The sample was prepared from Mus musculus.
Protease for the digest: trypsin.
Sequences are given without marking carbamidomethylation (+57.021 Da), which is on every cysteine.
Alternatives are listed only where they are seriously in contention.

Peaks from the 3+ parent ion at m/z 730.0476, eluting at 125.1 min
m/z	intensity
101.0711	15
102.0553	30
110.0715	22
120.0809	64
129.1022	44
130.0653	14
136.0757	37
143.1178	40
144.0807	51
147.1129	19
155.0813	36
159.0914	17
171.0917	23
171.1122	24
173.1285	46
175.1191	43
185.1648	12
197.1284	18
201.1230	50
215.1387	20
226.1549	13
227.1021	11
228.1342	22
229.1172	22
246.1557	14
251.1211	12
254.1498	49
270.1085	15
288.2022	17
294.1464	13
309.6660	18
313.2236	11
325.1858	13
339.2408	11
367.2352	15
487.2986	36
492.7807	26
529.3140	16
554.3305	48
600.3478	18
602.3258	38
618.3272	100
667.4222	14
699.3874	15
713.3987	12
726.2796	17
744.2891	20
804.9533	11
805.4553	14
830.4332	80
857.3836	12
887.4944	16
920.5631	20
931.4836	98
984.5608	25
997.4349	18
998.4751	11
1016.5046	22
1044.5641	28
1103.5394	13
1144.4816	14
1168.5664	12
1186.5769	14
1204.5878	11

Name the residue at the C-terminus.
The residue is lysine (K).

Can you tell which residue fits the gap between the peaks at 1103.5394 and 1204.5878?
The residue mass of threonine (T) is 101.0477, which matches the gap of 101.0484.

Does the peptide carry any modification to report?
Yes, the following: oxidation on M18.

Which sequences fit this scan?
ISTFLHMWSTPGVLPVQM(+15.99)K
Estimated probability: 99%
Alternative assignments: n/a

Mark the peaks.
147.1129 [y1]; 294.1464 [y2]; 618.3272 [y5]; 309.6660 [y5++]; 887.4944 [y8]; 984.5608 [y9]; 492.7807 [y9++]; 201.1230 [b2]; 699.3874 [b6]; 830.4332 [b7]; 1016.5046 [b8]; 1103.5394 [b9]; 1204.5878 [b10]; 129.1022 [y1-H2O]; 554.3305 [y5-CH4SO]; 920.5631 [y9-CH4SO]; 998.4751 [b8-H2O]; 1186.5769 [b10-H2O]; 173.1285 [a2]; 254.1498 [internal PGV]; 325.1858 [internal PVQ]; 367.2352 [internal PGVL]; 101.0711 [Imm-Q]; 110.0715 [Imm-H]; 120.0809 [Imm-F]; 159.0914 [Imm-W]

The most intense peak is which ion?
The ion observed at m/z 618.3272 is y5. It represents the last 5 residues (PVQMK), charge 1+.

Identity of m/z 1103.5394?
For m/z 1103.5394, the assignment is b9: the first 9 residues (ISTFLHMWS), charge 1+.

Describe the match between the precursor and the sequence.
Calc. m/z 730.0480, error -0.5 ppm.

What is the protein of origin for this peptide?
Solute carrier family 41 member 3 (Slc41a3, Q921R8), residues 337 to 355.